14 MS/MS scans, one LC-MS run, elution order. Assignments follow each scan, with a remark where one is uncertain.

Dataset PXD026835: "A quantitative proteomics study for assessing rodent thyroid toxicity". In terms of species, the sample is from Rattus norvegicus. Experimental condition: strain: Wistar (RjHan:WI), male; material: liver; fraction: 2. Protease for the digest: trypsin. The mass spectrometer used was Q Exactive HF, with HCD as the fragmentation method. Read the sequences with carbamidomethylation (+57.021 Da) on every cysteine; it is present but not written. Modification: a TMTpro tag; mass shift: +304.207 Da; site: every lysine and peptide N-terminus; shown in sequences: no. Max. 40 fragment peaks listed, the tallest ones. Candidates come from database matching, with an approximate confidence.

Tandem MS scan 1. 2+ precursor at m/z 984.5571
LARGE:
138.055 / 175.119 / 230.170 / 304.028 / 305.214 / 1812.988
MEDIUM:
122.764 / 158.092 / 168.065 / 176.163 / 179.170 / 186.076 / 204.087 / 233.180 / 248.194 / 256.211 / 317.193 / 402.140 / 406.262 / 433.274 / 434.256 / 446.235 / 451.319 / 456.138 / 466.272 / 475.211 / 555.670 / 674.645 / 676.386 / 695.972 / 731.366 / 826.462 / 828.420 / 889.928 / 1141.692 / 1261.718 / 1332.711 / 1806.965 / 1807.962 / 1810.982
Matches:
- TATEKPGVEEAAR with an M+1 precursor - 0.99
What each peak is:
ion	m/z
y1-NH3	158.092
y1	175.119
cleaved tag	305.214
y3	317.193
b1	406.262
y4	446.235
y7	731.366
y8	828.420

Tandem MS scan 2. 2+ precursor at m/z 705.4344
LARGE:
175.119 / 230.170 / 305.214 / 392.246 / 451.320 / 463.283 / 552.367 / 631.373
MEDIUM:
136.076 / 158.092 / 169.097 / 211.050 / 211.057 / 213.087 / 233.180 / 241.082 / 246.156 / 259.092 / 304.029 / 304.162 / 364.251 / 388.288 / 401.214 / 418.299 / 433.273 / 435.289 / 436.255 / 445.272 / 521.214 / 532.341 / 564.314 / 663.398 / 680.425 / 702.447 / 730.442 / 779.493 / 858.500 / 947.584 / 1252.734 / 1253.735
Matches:
- SAPAVQTK - 0.99
What each peak is:
ion	m/z
internal-AP	169.097
cleaved tag	305.214
a1	364.251
b1	392.246
a2	435.289
b2-H2O	445.272
y1	451.320
b2	463.283
a3	532.341
y2	552.367
b4	631.373
y3-NH3	663.398
y3	680.425
a5	702.447
b5	730.442
y4	779.493
b6	858.500
y6	947.584

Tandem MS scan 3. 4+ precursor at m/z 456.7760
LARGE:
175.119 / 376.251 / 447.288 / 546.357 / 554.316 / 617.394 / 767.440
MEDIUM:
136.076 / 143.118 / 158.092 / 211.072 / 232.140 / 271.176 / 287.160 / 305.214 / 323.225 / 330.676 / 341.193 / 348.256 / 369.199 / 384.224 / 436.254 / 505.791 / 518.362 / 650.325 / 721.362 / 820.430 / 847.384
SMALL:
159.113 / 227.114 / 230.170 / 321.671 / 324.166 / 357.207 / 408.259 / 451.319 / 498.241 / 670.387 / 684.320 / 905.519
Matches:
- AAVAVPSRPPDAVLR with an M+1 precursor - 0.99
What each peak is:
ion	m/z
y1-NH3	158.092
y1	175.119
y2-NH3	271.176
cleaved tag	305.214
internal-PSR	341.193
a1	348.256
b1	376.251
y7^2+	384.224
b2	447.288
y9^2+	505.791
a3	518.362
b3	546.357
y10^2+	554.316
b4	617.394
internal-PSRPPD	650.325
y6	670.387
y7	767.440

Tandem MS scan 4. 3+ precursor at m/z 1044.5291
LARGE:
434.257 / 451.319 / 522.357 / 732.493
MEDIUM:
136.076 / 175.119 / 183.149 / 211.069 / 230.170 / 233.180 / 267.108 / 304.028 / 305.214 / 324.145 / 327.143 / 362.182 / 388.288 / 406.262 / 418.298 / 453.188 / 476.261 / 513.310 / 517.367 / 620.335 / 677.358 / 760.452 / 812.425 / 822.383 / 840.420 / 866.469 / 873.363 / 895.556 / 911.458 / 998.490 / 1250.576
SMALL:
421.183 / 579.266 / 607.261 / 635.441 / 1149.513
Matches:
- EWGYASHN(deam)GPEHWHELYPIAK with an M+1 precursor - 0.90
What each peak is:
ion	m/z
imm. Y	136.076
internal-EH	267.108
cleaved tag	305.214
internal-HW	324.145
a1	406.262
internal-GPEH	421.183
b1	434.257
y1	451.319
internal-EHW	453.188
y2	522.357
b2	620.335
y3	635.441
b3	677.358
y4	732.493
a4	812.425
b4	840.420
y5	895.556
b5	911.458
b6	998.490
b8	1250.576

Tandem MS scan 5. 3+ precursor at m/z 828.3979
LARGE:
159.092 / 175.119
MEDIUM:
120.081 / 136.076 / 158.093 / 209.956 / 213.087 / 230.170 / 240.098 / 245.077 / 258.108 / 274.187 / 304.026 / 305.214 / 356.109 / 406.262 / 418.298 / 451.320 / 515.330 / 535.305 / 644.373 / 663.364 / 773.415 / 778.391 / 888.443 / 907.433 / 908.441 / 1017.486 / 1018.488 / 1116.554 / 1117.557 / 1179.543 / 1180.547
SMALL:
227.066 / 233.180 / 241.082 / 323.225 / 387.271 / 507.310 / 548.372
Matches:
- TEQDETGNWVEDEEQIVR with an M+2 precursor - 0.99
What each peak is:
ion	m/z
y1-NH3	158.093
imm. W	159.092
y1	175.119
internal-DE-H2O	227.066
internal-EQ-H2O	240.098
internal-DE	245.077
internal-EQ	258.108
y2	274.187
cleaved tag	305.214
y3	387.271
b1	406.262
a2	507.310
y4	515.330
b2	535.305
y5	644.373
b3	663.364
y6	773.415
b4	778.391
y7	888.443
b5	907.433
b5 isotope	908.441
y8	1017.486
y8 isotope	1018.488
y9	1116.554
y9 isotope	1117.557
b8	1179.543
b8 isotope	1180.547

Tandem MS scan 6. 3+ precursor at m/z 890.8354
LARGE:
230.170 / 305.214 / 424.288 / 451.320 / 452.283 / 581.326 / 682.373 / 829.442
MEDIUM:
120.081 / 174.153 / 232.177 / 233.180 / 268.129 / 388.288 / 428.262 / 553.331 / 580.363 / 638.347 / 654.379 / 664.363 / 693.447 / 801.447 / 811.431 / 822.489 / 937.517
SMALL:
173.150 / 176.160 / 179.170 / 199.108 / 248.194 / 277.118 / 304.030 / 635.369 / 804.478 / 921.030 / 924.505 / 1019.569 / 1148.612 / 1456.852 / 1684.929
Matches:
- FETFPTSVSKDELEK with an M+1 precursor - 0.99
What each peak is:
ion	m/z
imm. F	120.081
internal-PT	199.108
cleaved tag	305.214
a1	424.288
y1	451.320
b1	452.283
a2	553.331
y2	580.363
b2	581.326
internal-SKD	635.369
a3	654.379
b3-H2O	664.363
b3	682.373
y3	693.447
a4	801.447
y4-H2O	804.478
b4-H2O	811.431
y4	822.489
b4	829.442
y11^2+	921.030
b11^2+	924.505
y5	937.517
y7	1456.852

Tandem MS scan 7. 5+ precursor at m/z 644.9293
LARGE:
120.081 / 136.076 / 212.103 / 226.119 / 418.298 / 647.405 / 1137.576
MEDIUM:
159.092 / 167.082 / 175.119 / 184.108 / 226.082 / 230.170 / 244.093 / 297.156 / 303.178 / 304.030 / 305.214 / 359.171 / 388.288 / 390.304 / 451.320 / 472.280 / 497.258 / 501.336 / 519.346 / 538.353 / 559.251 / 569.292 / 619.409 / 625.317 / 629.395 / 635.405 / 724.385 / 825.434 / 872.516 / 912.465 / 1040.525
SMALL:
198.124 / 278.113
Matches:
- LTQPQAFDYNEIPNFPQSTVQGHAGR with an M+1 precursor - 0.98
What each peak is:
ion	m/z
imm. F	120.081
imm. Y	136.076
y1	175.119
internal-PN-CO	184.108
internal-QP-CO	198.124
internal-PN	212.103
internal-NE-H2O	226.082
internal-QP	226.119
internal-NE	244.093
internal-YN	278.113
internal-PQA	297.156
y3	303.178
cleaved tag	305.214
internal-PNF	359.171
a1	390.304
b1	418.298
y5	497.258
b2-H2O	501.336
b2	519.346
internal-PQAFD	559.251
y11^2+	569.292
a3	619.409
y6	625.317
b3-H2O	629.395
b3	647.405
y7	724.385
y8	825.434
b5	872.516
y9	912.465
y10	1040.525
y11	1137.576

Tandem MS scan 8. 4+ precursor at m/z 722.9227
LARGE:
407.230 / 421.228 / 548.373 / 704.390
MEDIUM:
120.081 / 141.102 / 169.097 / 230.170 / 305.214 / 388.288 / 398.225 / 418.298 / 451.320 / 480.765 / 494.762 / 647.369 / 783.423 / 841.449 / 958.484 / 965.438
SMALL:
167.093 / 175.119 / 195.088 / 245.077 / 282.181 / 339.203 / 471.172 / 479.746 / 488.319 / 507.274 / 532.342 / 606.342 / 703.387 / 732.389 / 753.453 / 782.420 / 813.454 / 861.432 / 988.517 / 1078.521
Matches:
- LNDGHFIPALGFGTYKPK with an M+1 precursor - 0.99
What each peak is:
ion	m/z
imm. F	120.081
internal-PA-CO	141.102
internal-GH-CO	167.093
internal-PA	169.097
internal-GH	195.088
internal-IPA	282.181
cleaved tag	305.214
internal-PALG	339.203
b1	418.298
b5^2+	421.228
y1	451.320
b6^2+	494.762
b2	532.342
y2	548.373
b3	647.369
b4	704.390
y8^2+	753.453
a5	813.454
b5	841.449
b6	988.517

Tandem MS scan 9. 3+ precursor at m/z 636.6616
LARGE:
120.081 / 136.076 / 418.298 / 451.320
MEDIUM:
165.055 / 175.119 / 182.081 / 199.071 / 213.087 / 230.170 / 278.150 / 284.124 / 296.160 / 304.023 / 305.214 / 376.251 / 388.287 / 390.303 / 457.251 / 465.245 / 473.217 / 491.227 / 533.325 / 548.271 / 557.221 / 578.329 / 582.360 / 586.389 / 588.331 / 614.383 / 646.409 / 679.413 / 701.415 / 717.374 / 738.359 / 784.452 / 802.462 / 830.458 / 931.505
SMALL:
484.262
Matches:
- LPADTEVVCAPPTAY - 0.99
What each peak is:
ion	m/z
imm. Y	136.076
y1	182.081
internal-PPT-H2O	278.150
internal-PAD	284.124
internal-PPT	296.160
cleaved tag	305.214
a1	390.303
b1	418.298
y5	548.271
b3	586.389
b4	701.415
b5-H2O	784.452
b5	802.462
b6	931.505

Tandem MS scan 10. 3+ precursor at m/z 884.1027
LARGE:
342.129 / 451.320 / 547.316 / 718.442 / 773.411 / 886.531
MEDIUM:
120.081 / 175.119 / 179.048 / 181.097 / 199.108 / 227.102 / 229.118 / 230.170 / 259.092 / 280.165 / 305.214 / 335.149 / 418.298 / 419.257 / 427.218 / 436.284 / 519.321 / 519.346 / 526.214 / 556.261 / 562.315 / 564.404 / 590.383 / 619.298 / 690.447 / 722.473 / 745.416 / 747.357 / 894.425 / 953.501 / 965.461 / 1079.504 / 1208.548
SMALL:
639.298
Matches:
- NQPEPTVEEIENAFQGNLCR with an M+1 precursor - 0.99
What each peak is:
ion	m/z
imm. F	120.081
y1	175.119
cleaved tag	305.214
y2	335.149
b1	419.257
internal-EPTV	427.218
a2	519.321
b2	547.316
internal-PTVEE	556.261
y5	619.298
a4	745.416
y6	747.357
b4	773.411
y7	894.425
b6-H2O	953.501
y8	965.461
y9	1079.504
y10	1208.548

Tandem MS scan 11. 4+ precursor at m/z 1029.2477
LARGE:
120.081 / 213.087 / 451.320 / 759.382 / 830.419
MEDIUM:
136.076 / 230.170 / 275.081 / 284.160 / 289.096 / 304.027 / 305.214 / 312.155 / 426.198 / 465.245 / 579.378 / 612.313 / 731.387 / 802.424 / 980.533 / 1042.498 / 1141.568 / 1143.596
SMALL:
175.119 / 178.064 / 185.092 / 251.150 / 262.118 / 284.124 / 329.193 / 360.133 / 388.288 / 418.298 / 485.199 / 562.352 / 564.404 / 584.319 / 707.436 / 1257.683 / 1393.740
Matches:
- CFFAPDVFNCQAPDTGNMEVLHLYGSEQQK with an M+3 precursor - 0.75
- CFFAPDVFN(deam)CQAPDTGNMEVLHLYGSEQQK with an M+2 precursor - 0.05
- CFFAPDVFNCQAPDTGN(deam)MEVLHLYGSEQQK with an M+2 precursor - 0.05
What each peak is under the best match:
ion	m/z
imm. F	120.081
imm. Y	136.076
internal-PD-CO	185.092
internal-PD	213.087
internal-LH	251.150
internal-FN	262.118
internal-NC	275.081
internal-APD	284.124
internal-CQ	289.096
cleaved tag	305.214
internal-PDV	312.155
internal-CQA	360.133
y1	451.320
b1	465.245
internal-PDTGN	485.199
y2-NH3	562.352
y2	579.378
a2	584.319
b2	612.313
y3	707.436
a3	731.387
b3	759.382
a4	802.424
b4	830.419
y6	980.533
b6	1042.498
b7	1141.568
y7	1143.596
y9	1393.740

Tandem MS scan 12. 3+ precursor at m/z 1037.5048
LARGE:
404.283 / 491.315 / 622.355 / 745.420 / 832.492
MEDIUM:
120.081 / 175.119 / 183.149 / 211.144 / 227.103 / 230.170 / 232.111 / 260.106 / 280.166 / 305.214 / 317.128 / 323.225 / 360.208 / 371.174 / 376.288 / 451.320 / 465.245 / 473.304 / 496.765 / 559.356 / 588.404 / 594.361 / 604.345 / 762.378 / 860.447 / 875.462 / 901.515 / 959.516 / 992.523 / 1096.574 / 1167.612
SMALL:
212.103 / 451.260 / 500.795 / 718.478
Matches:
- VSMPICVGATAMQ(deam)CMAHVDGELATVR with an M+1 precursor - 0.75
- VSMPICVGATAMQCMAHVDGELATVR with an M+2 precursor - 0.15
What each peak is under the best match:
ion	m/z
y1	175.119
internal-PI-CO	183.149
internal-PI	211.144
internal-CV-CO	232.111
internal-CV	260.106
cleaved tag	305.214
internal-CVG	317.128
internal-PIC	371.174
a1	376.288
b1	404.283
b2-H2O	473.304
b2	491.315
y5	559.356
a3	594.361
b3-H2O	604.345
b3	622.355
y7	745.420
b5	832.492
y8	860.447
y9	959.516
b6	992.523
y10	1096.574
y11	1167.612

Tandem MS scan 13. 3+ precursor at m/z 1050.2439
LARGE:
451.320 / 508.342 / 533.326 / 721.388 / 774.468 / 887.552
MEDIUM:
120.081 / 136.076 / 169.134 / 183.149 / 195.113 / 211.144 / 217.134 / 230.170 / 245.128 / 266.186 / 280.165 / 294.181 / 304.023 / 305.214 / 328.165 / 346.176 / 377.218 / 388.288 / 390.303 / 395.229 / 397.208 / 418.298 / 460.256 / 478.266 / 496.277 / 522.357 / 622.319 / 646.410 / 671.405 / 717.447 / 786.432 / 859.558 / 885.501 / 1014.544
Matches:
- IDIAGIYPPVTTPFTATAEVDYGK with an M+1 precursor - 0.99
What each peak is:
ion	m/z
imm. F	120.081
imm. Y	136.076
internal-PP	195.113
internal-PF-CO	217.134
internal-PF	245.128
internal-PPV	294.181
cleaved tag	305.214
internal-TPF-H2O	328.165
internal-TPF	346.176
a1	390.303
internal-PPVT	395.229
b1	418.298
y1	451.320
internal-PPVTT	496.277
y2	508.342
b2	533.326
b3	646.410
y3	671.405
b4	717.447
b5	774.468
y4	786.432
a6	859.558
y5	885.501
b6	887.552
y6	1014.544

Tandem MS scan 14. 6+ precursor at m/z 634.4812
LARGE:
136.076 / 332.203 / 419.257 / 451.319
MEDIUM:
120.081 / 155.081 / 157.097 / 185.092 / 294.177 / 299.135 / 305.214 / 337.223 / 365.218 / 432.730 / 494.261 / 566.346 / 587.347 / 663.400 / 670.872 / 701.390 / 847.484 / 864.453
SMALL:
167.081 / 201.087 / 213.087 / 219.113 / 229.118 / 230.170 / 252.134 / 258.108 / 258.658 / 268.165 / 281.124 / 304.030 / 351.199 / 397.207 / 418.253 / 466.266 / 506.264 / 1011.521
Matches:
- NPANYFAEVEQMAFDPSNMPPGIEPSPDK with an M+1 precursor - 0.90
What each peak is:
ion	m/z
imm. F	120.081
imm. Y	136.076
internal-PG	155.081
internal-PS-CO	157.097
internal-PS-H2O	167.081
internal-PS	185.092
internal-AE	201.087
internal-DP	213.087
internal-FA	219.113
internal-EV	229.118
internal-PPG	252.134
internal-EQ	258.108
internal-PGI	268.165
internal-PSN-H2O	281.124
internal-PSN	299.135
cleaved tag	305.214
y3^2+	332.203
internal-PPGI	365.218
internal-PGIE	397.207
b1	419.257
y1	451.319
internal-PPGIE	494.261
y2	566.346
b3	587.347
y3	663.400
y10^2+	670.872
b4	701.390
y5	847.484
b5	864.453
b6	1011.521